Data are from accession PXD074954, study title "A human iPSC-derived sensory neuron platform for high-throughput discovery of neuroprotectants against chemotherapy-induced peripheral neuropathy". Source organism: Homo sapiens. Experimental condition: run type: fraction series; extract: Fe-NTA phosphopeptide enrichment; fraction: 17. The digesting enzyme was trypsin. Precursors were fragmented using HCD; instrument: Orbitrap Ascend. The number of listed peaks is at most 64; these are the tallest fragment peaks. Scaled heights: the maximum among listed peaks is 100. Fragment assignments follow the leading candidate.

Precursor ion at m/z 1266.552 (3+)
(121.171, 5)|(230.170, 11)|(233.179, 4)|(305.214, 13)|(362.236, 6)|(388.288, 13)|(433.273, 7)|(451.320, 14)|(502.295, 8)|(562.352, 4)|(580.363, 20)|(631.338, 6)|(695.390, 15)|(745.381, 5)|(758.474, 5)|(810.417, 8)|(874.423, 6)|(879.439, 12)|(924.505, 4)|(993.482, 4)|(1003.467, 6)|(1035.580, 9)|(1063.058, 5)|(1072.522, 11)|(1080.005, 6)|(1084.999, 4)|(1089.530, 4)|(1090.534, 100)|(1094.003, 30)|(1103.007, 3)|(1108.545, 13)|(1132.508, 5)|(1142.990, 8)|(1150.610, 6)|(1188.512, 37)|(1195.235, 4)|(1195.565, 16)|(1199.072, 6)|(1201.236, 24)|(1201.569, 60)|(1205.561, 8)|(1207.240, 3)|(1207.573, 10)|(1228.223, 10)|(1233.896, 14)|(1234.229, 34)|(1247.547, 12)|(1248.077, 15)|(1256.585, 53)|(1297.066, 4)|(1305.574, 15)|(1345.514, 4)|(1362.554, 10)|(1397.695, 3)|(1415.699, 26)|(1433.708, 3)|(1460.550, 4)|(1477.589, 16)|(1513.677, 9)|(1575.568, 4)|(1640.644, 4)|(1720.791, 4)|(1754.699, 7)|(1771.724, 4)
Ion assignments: y1 = 451.320; y2 = 580.363; y3 = 695.390; y4 = 810.417; y7 = 1188.512; y10 = 1513.677; b1 = 362.236; b2 = 433.273; b9 = 1345.514; b10 = 1460.550; b11 = 1575.568; b14++ = 1142.990; b17++ = 1305.574; y2-H2O = 562.352; y5-H3PO4 = 879.439; y6-H3PO4 = 993.482; y7-H3PO4 = 1090.534; y8-H3PO4 = 1205.561; y10-H3PO4 = 1415.699; y11-H3PO4++ = 924.505; y13-H3PO4++ = 1063.058; b3-H3PO4 = 502.295; b4-H3PO4 = 631.338; b5-H3PO4 = 745.381; b6-H3PO4 = 874.423; b7-H3PO4 = 1003.467; b8-H3PO4 = 1132.508; b9-H3PO4 = 1247.547; b10-H3PO4 = 1362.554; b11-H3PO4 = 1477.589; b12-H3PO4 = 1640.644; b13-H3PO4 = 1754.699; b14-H3PO4++ = 1094.003; b16-H3PO4++ = 1199.072; b17-H3PO4++ = 1256.585; b17-NH3++ = 1297.066; precursor-H3PO4+++ = 1233.896; int. K(tmtpro)PLD = 758.474; whole tag = 305.214; precursor-H3PO4+++ M+1 = 1234.229
Leading candidate: (tmtpro)-GAS(ph)ENEEEDDDYNK(tmtpro)PLDPNS(ph)DDEK(tmtpro) - very high, 99%
Modified residues: a TMTpro tag on the N-terminus, phosphorylation on S3, a TMTpro tag on K14, phosphorylation on S20 and a TMTpro tag on K24
Matched intensity: 69%
Backbone bonds with an ion: 11 of 23
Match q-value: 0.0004
Protein's organism: Homo sapiens
Neutral mass: 3796.634 Da